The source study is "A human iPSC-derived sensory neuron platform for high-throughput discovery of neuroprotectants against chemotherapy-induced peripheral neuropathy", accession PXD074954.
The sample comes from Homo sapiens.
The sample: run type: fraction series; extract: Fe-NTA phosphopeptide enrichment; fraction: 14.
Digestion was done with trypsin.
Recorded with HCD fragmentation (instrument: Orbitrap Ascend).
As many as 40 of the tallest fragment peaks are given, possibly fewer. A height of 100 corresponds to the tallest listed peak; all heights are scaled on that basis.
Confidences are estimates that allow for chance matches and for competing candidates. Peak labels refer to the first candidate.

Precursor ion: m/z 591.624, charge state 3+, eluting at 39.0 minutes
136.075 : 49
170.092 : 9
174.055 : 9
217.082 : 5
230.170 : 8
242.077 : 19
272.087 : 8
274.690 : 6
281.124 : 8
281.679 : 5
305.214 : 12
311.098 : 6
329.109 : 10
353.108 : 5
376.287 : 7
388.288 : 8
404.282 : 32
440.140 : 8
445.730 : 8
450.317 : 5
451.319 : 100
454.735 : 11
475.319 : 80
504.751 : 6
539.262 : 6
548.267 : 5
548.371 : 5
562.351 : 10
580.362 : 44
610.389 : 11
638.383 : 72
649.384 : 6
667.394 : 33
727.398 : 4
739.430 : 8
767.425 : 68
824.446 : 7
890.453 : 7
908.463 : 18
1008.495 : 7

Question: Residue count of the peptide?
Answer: The peptide has 10 residues.

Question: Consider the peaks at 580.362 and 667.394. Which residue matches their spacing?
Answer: The gap comes to 87.032. The residue that fits is serine (S), residue mass 87.032.

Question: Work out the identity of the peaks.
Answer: 136.075: imm(Y), 217.082: SE internal, 281.679: y2-18(2+), 305.214: whole tag, 376.287: a1, 404.282: b1, 451.319: y1, 454.735: y6-98(2+), 475.319: b2, 562.351: y2-18, 580.362: y2, 610.389: a3, 638.383: b3, 649.384: y3-18, 667.394: y3, 739.430: a4, 767.425: b4, 824.446: b5, 908.463: y6-98, 1008.495: b7-98

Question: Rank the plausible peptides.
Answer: (tmtpro)-VAYEGS(ph)DSEK(tmtpro)
Match probability: 98%

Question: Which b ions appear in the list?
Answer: b1, b2, b3, b4 and b5.

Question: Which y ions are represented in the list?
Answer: y1, y2 and y3.

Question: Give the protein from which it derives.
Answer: Endonuclease III-like protein 1 (NTHL1, P78549), residues 58 to 67.

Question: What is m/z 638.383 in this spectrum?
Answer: The annotation at m/z 638.383 is b3, which stands for the first 3 residues (VAY), charge 1+.